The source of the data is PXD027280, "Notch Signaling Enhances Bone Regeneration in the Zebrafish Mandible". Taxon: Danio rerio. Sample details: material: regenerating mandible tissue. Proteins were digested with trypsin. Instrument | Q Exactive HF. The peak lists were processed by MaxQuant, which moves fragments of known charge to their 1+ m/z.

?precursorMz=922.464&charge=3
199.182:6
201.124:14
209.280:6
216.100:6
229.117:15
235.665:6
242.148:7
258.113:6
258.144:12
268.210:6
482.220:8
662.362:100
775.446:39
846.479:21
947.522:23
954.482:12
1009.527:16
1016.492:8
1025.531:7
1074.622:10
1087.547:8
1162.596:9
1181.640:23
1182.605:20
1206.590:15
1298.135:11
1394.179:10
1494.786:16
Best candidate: VAANSGFDVLC[+57.0215]HALESFTALPYNLR (very likely, 90%)
Modifications: carbamidomethylation on C11 | Elemental formula: C124H189N33O37S | Calculated monoisotopic mass: 2764.3643 Da | Cleavages seen: 8 of 24 | Protein match: Hydroxyacid-oxoacid transhydrogenase, mitochondrial (adhfe1, Q6NYM8) | Position in protein: 239-263 | Neutral mass: 2764.370 Da | Residues the ladder does not order: V1-A2, N4-H12, A13-E15, S16-F17, P21-R25
Interpreted peaks: 242.15 b3; 662.36 y5; 775.45 y6; 846.48 y7; 947.52 y8; 1181.64 y10; 1298.14 y23++; 1494.79 y13